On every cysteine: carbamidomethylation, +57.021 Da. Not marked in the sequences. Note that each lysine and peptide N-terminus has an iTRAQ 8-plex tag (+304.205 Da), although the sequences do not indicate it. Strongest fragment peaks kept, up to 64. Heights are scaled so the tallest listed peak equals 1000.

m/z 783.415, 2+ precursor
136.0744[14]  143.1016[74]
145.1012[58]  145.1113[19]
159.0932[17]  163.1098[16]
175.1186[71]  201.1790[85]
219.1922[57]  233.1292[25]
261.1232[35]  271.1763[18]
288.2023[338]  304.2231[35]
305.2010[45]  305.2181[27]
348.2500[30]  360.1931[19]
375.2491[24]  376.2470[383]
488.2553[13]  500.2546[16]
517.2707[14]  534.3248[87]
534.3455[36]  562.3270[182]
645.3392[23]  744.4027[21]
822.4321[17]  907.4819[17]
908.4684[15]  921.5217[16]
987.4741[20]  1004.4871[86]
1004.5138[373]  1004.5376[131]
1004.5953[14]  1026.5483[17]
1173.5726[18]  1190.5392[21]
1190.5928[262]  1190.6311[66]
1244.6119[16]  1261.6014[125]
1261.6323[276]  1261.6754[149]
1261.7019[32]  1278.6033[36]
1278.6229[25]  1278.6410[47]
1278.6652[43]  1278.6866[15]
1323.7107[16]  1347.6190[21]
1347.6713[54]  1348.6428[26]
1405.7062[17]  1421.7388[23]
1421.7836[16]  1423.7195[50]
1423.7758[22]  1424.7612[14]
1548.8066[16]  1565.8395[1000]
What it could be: {"AWPYVQNDLR": "secure, 99%"}
Mods: only the fixed ones | Monoisotopic mass: 1564.8305 Da | Matched intensity: 61% | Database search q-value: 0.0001 | Neutral mass: 1564.815 Da
Assigned peaks:
136.0744[14] [Imm-Y]  143.1016[74] [unknown]
145.1012[58] [unknown]  145.1113[19] [unknown]
159.0932[17] [Imm-W]  163.1098[16] [unknown]
175.1186[71] [y1]  201.1790[85] [unknown]
219.1922[57] [unknown]  233.1292[25] [int. PY-CO]
261.1232[35] [int. PY]  271.1763[18] [y2-NH3]
288.2023[338] [y2]  304.2231[35] [unknown]
305.2010[45] [unknown]  305.2181[27] [unknown]
348.2500[30] [a1]  360.1931[19] [int. PYV]
375.2491[24] [unknown]  376.2470[383] [b1]
488.2553[13] [unknown]  500.2546[16] [unknown]
517.2707[14] [y4]  534.3248[87] [unknown]
534.3455[36] [unknown]  562.3270[182] [b2]
645.3392[23] [unknown]  744.4027[21] [y6]
822.4321[17] [unknown]  907.4819[17] [unknown]
908.4684[15] [unknown]  921.5217[16] [b5]
987.4741[20] [unknown]  1004.4871[86] [unknown]
1004.5138[373] [y8]  1004.5376[131] [unknown]
1004.5953[14] [unknown]  1026.5483[17] [unknown]
1173.5726[18] [y9-NH3]  1190.5392[21] [unknown]
1190.5928[262] [y9]  1190.6311[66] [unknown]
1244.6119[16] [unknown]  1261.6014[125] [b8-NH3]
1261.6323[276] [unknown]  1261.6754[149] [unknown]
1261.7019[32] [unknown]  1278.6033[36] [unknown]
1278.6229[25] [unknown]  1278.6410[47] [b8]
1278.6652[43] [unknown]  1278.6866[15] [unknown]
1323.7107[16] [unknown]  1347.6190[21] [unknown]
1347.6713[54] [unknown]  1348.6428[26] [unknown]
1405.7062[17] [unknown]  1421.7388[23] [unknown]
1421.7836[16] [unknown]  1423.7195[50] [unknown]
1423.7758[22] [unknown]  1424.7612[14] [unknown]
1548.8066[16] [unknown]  1565.8395[1000] [precursor]

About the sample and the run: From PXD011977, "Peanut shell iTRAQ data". The specimen is from Arachis hypogaea. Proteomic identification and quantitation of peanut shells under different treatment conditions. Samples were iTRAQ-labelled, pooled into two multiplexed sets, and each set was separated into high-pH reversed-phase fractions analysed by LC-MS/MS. The sample: run type: fraction series; material: shell; extract: high-pH reversed-phase peptide fraction; itraq channels: mixed treatment conditions. Cleaved with trypsin. Instrument for these spectra: TripleTOF 5600.